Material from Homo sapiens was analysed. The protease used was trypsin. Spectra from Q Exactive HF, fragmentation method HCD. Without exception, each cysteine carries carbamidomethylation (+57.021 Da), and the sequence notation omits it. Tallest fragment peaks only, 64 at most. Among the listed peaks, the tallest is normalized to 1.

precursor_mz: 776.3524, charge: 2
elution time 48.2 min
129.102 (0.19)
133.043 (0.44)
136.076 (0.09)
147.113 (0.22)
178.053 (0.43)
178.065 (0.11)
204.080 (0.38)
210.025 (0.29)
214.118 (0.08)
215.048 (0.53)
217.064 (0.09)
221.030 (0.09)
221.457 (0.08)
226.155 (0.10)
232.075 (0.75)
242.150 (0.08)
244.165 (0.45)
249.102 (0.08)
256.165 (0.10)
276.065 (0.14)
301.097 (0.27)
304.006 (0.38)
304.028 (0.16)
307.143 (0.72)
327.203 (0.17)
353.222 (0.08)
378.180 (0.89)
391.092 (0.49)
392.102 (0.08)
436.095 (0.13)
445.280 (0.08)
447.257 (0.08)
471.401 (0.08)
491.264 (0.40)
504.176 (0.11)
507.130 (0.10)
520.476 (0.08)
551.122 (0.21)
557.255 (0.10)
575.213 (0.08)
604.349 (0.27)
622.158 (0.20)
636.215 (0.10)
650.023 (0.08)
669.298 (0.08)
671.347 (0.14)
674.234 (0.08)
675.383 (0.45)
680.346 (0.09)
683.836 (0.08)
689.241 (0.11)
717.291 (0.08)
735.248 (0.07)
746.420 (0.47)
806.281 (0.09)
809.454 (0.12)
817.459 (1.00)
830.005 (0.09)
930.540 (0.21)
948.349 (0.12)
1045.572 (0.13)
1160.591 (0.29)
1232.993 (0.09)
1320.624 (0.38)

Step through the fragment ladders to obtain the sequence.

The precursor, m/z 776.3524 with charge state 2+, has neutral mass 1550.690 Da.

y ladder from the C-terminus, baseline water + proton = 19.018:
y1 147.113: +128.095 = K
y2 307.143: +160.030 = C(+57.02)
y3 378.180: +71.037 = A
y4 491.264: +113.084 = L/I
y5 604.349: +113.085 = L/I
y6 675.383: +71.034 = A
y7 746.420: +71.037 = A
y8 817.459: +71.039 = A
y9 930.540: +113.081 = L/I
y10 1045.572: +115.032 = D
y11 1160.591: +115.019 = D
y12 1320.624: +160.033 = C(+57.02)
From the last y ion to the whole peptide (MH+): 231.07 = a gap consistent with A + C(+57.02)

b-ion series, N-terminus onward, starting at 1.007 (a proton):
b2 232.075: +231.068 = a gap consistent with A + C(+57.02)
b3 392.102: +160.027 = C(+57.02)
b4 507.130: +115.028 = D
b5 622.158: +115.028 = D
b6 735.248: +113.090 = L/I
b7 806.281: +71.033 = A
b9 948.349: +142.068 = possibly A + A

That gives {231.068}CDDLAAALLACK; these steps do not settle the rest. Each L may be isoleucine.

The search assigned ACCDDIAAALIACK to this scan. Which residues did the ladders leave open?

231.068 = AC[+57.0215] (calculated 231.068)
Total: 1550.689 Da calculated, 1550.690 Da from the precursor.

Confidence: 99%
Fragment assignments: 129.10 [y1-H2O] | 133.04 [imm. C(cam)] | 147.11 [y1] | 204.08 [a2] | 214.12 [int(AAA)] | 232.08 [b2] | 256.17 [int(IAA)] | 276.07 [int(CD)] | 307.14 [y2] | 327.20 [int(IAAA)] | 378.18 [y3] | 391.09 [int(CDD)] | 392.10 [b3] | 436.10 [int(CCD)] | 491.26 [y4] | 504.18 [int(CDDI)] | 507.13 [b4] | 551.12 [int(CCDD)] | 604.35 [y5] | 622.16 [b5] | 675.38 [y6] | 735.25 [b6] | 746.42 [y7] | 806.28 [b7] | 817.46 [y8] | 930.54 [y9] | 948.35 [b9] | 1045.57 [y10] | 1160.59 [y11] | 1320.62 [y12]